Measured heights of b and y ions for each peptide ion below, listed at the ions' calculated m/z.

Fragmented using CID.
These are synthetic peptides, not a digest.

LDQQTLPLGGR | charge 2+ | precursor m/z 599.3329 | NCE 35
229.118 1 b2
232.140 1 y2
289.162 6 y3
357.177 4 b3
402.246 2 y4
485.235 21 b4
499.299 100 y5
542.791 2 y10^2+
586.283 11 b5
612.383 23 y6
699.367 34 b6
713.430 25 y7
841.489 12 y8
909.504 4 b8
966.525 1 b9
969.548 1 y9
1023.547 1 b10

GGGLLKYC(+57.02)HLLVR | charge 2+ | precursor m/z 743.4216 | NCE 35
274.187 3 y2
285.156 8 b4
387.271 9 y3
398.240 10 b5
399.226 2 y6^2+
480.758 2 y7^2+
493.747 1 b9^2+
500.355 7 y4
526.335 2 b6
544.805 12 y8^2+
550.289 2 b10^2+
601.347 20 y9^2+
606.832 2 b11^2+
637.414 15 y5
656.366 3 b12^2+
657.889 3 y10^2+
686.400 9 y11^2+
689.398 16 b7
714.911 10 y12^2+
797.445 42 y6
849.429 5 b8
960.508 100 y7
986.488 5 b9
1088.603 36 y8
1099.572 8 b10
1201.687 9 y9
1212.656 5 b11
1311.724 12 b12

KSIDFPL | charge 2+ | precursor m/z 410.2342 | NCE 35
229.155 58 y2
329.218 6 b3
344.687 72 b6^2+
376.223 12 y3
444.245 13 b4
491.250 4 y4
591.314 100 b5
688.366 3 b6
691.366 1 y6